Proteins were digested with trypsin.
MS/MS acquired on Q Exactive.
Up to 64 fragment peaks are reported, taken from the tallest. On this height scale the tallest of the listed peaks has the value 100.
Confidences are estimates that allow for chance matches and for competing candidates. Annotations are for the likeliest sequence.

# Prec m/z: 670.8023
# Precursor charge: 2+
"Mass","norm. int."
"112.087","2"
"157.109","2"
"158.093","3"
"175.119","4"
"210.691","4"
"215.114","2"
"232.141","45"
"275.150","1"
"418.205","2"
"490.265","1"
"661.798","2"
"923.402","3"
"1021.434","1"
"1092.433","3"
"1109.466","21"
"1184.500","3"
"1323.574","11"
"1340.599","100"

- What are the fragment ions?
  1340.599	parent
232.141	y2
1109.466	b9
175.119	y1
1184.500	y10
1092.433	b9-NH3
158.093	y1-NH3
923.402	b7
157.109	y1-H2O
215.114	y2-NH3
112.087	imm. R-NH3
418.205	y4
661.798	parent-H2O++
1021.434	y9

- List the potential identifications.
  1. RYSWNSEADGR, 0.99

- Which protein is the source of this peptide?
  Penicillin V acylase (yxeI, P54948), residues 36 to 46.

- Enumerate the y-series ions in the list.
  y1, y2, y4, y9 and y10.

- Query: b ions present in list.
  b7 and b9.

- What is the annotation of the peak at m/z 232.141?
  That's y2 at m/z 232.141, in other words the last 2 residues (GR), charge 1+.